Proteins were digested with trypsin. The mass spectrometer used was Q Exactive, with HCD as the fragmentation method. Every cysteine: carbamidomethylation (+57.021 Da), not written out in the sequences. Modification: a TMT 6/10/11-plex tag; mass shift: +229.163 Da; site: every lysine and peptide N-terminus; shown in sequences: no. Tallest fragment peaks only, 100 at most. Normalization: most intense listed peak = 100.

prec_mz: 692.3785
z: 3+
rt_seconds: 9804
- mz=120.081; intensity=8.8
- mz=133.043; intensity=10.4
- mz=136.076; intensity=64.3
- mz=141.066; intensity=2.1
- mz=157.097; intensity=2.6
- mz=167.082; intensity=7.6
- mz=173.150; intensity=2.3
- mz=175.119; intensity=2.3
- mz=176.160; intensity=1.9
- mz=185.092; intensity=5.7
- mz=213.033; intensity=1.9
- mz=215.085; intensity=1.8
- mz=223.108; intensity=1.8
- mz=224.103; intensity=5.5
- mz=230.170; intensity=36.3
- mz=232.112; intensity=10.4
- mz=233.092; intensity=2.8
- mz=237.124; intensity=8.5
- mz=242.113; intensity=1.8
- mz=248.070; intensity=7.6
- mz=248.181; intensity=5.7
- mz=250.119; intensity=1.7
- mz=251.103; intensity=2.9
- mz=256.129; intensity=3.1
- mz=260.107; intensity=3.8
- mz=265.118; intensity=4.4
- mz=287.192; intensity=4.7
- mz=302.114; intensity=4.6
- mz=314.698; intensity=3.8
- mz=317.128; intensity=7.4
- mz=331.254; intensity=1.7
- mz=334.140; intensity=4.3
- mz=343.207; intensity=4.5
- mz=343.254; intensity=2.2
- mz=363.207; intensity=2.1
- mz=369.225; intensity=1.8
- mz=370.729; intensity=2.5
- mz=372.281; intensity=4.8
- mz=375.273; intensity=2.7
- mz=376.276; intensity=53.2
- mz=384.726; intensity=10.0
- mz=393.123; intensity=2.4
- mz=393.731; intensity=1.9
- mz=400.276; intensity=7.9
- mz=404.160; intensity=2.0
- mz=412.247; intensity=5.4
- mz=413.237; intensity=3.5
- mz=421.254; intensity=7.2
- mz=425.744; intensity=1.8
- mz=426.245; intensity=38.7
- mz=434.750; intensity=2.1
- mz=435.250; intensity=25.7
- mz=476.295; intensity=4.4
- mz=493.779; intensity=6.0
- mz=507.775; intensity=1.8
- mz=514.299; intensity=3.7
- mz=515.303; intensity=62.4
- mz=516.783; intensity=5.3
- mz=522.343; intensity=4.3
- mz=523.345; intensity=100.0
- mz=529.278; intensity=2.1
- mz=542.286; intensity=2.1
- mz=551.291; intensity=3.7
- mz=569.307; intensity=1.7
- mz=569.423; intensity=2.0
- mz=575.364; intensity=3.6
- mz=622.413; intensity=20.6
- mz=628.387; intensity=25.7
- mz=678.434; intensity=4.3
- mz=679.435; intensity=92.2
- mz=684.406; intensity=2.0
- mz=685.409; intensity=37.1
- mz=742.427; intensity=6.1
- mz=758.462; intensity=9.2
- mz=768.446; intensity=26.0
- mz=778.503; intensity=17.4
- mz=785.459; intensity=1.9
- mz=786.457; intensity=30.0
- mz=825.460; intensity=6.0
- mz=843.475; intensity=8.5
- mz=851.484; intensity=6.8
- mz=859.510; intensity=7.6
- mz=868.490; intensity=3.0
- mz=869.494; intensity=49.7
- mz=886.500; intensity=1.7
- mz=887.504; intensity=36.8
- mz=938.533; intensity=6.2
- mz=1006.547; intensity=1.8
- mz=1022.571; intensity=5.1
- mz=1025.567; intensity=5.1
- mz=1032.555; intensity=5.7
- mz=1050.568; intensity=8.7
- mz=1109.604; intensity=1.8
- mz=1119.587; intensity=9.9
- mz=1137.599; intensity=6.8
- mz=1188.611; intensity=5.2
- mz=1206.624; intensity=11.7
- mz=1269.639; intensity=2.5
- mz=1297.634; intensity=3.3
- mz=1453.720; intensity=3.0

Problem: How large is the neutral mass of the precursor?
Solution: Evaluating 3 × (m/z − 1.00728) gives 2074.114 Da.

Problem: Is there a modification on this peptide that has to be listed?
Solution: None to report.

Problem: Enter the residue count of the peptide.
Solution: The peptide is 15 residues long.

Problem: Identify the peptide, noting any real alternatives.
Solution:
* GIDLGTTYSCVGVFK (99%)

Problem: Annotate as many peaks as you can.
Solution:
120.081	Imm-F
133.043	Imm-C(cam)
136.076	Imm-Y
157.097	internal-VG
223.108	internal-YS-CO
230.170	intact tag
232.112	internal-CV-CO
233.092	internal-YS-H2O
237.124	internal-TY-CO
248.070	internal-SC
251.103	internal-YS
260.107	internal-CV
265.118	internal-TY
287.192	b1+
317.128	internal-CVG
372.281	a2+
376.276	y1+
400.276	b2+
404.160	internal-SCVG
515.303	b3+
523.345	y2+
622.413	y3+
628.387	b4+
679.435	y4+
685.409	b5+
758.462	a6+
768.446	b6-H2O+
778.503	y5+
786.457	b6+
859.510	a7+
869.494	b7-H2O+
887.504	b7+
938.533	y6+
1022.571	a8+
1025.567	y7+
1032.555	b8-H2O+
1050.568	b8+
1109.604	a9+
1119.587	b9-H2O+
1137.599	b9+
1269.639	a10+
1297.634	b10+
1453.720	b12+